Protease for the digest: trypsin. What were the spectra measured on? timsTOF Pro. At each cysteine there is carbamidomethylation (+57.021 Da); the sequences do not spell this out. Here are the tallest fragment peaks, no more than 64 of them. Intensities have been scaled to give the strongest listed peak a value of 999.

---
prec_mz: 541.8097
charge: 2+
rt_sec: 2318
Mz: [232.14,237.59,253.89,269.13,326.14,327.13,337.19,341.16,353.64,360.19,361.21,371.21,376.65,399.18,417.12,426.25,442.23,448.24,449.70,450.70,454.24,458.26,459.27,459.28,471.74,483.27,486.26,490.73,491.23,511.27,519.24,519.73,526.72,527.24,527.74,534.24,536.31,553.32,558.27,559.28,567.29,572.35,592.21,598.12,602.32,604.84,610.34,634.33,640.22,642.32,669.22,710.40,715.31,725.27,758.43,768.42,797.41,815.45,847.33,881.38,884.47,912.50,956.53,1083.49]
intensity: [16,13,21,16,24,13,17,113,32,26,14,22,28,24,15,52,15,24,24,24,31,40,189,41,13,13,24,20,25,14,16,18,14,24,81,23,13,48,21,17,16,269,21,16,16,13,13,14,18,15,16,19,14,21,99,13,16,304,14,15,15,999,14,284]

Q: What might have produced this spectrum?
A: GIPGWIVQGR, probability 0.99

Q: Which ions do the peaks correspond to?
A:
| m/z | ion |
|---|---|
| 232.14 | y2 |
| 459.27 | y4 |
| 572.35 | y5 |
| 758.43 | y6 |
| 815.45 | y7 |
| 912.50 | y8 |
| 511.27 | b5 |
| 371.21 | y6-NH3 2+ |
| 448.24 | y8-NH3 2+ |
| 483.27 | a5 |
| 341.16 | PGW internal |
| 553.32 | PGWIV internal |

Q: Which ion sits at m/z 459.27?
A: At m/z 459.27: y4, corresponding to the last 4 residues (VQGR), charge 1+.

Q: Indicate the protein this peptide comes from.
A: Proline iminopeptidase (CCNA_01285, A0A0H3C7R9), residues 269 to 278.

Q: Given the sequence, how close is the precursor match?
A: theoretical_mz=541.8089; error=+1.5 ppm.

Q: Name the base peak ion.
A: m/z 912.50 is labelled y8, which refers to the last 8 residues (PGWIVQGR), charge 1+.